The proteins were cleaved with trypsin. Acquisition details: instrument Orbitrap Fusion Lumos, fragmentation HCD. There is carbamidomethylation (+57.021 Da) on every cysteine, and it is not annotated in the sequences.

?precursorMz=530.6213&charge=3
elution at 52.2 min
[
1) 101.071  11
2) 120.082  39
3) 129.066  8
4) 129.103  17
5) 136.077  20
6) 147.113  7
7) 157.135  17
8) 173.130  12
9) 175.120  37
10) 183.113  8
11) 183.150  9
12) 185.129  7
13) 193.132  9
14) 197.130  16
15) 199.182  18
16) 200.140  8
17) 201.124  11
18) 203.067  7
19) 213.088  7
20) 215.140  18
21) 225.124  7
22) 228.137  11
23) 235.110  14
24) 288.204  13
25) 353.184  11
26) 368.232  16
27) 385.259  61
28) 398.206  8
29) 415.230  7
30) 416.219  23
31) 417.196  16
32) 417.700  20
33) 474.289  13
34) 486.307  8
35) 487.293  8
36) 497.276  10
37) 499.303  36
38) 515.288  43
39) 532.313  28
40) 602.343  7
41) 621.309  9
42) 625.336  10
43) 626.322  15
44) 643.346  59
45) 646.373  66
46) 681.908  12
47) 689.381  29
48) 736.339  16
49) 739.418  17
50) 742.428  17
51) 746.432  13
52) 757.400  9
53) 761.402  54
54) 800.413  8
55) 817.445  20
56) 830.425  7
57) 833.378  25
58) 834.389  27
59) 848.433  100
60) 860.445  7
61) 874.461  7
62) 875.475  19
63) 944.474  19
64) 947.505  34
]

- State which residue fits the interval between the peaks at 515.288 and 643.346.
  The peaks are 128.058 apart, matching glutamine (Q) with residue mass 128.059.

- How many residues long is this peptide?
  Number of residues: 14.

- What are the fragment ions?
  175.120: y1, 288.204: y2, 385.259: y3, 193.132: y3^2, 499.303: y4, 646.373: y5, 761.402: y6, 848.433: y7, 947.505: y8, 200.140: b2, 416.219: b4, 515.288: b5, 643.346: b6, 415.230: b8^2, 944.474: b9, 368.232: y3-NH3, 830.425: y7-H2O, 183.113: b2-NH3, 398.206: b4-H2O, 497.276: b5-H2O, 625.336: b6-H2O, 626.322: b6-NH3, 487.293: a5, 203.067: internal SD, 228.137: internal VQ, 101.071: imm(Q), 120.082: imm(F)

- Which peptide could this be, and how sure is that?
  KASEVQVSDFNPIR - 99%